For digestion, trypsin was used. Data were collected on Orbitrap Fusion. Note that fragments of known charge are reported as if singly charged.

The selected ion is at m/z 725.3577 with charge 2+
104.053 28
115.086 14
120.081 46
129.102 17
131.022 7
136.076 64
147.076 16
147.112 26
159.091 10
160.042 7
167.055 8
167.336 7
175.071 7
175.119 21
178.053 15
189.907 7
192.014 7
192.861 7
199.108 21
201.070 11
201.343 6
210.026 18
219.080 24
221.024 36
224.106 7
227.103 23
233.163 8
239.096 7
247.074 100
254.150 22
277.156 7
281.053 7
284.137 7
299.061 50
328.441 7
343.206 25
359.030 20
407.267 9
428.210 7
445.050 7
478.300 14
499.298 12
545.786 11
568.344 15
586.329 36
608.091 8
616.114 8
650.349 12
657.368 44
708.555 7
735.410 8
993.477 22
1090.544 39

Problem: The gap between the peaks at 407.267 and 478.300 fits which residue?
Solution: The gap comes to 71.033. The residue that fits is alanine (A), residue mass 71.037.

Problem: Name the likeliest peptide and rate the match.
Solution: MDLPEEAWAFIK
Match confidence: 99%

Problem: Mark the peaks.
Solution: 147.11 = y1, 407.27 = y3, 478.30 = y4, 735.41 = y6, 1090.54 = y9, 545.79 = y9 2+, 247.07 = b2, 129.10 = y1-H2O, 219.08 = a2, 104.05 = immonium M, 120.08 = immonium F, 159.09 = immonium W

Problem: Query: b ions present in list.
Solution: b2.

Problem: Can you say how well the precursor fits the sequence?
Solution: The calculated m/z comes out at 725.3578, for an error of -0.1 ppm.

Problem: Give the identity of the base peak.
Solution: The ion at m/z 247.074 is b2, corresponding to the first 2 residues (MD), charge 1+.